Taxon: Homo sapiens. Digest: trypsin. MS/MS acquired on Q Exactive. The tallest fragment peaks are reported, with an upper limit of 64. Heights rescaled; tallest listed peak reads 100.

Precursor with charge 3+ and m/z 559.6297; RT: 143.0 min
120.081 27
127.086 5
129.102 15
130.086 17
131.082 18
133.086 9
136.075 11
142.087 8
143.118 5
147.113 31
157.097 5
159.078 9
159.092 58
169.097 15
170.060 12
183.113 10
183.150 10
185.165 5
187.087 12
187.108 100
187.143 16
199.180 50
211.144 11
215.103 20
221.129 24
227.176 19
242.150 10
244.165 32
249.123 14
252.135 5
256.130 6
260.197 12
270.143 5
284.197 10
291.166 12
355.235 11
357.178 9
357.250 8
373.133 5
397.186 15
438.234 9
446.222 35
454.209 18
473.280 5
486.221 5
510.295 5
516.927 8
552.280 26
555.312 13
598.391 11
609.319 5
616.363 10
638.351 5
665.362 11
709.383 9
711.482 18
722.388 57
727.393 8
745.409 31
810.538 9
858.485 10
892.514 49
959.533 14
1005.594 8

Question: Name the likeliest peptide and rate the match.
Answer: DVTFSPATIENELIK (secure)

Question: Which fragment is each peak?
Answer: 120.081 -> imm F | 129.102 -> y(1)-H2O | 130.086 -> y(1)-NH3 | 147.113 -> y(1) | 187.108 -> a(2) | 187.143 -> y(3)++ | 215.103 -> b(2) | 252.135 -> PAT-H2O internal | 256.130 -> SPA internal | 260.197 -> y(2) | 270.143 -> PAT internal | 357.178 -> IEN internal | 373.133 -> ENE internal | 486.221 -> IENE internal | 555.312 -> y(10)-H2O++ | 616.363 -> y(5) | 727.393 -> y(6)-H2O | 745.409 -> y(6) | 858.485 -> y(7) | 959.533 -> y(8)
Further peaks fit a co-eluting peptide: ILGLLDAYLK/2 at m/z 559.84, with 227.176 -> b(2) | 284.197 -> b(3) | 609.319 -> y(5) | 892.514 -> y(8) | 1005.594 -> y(9)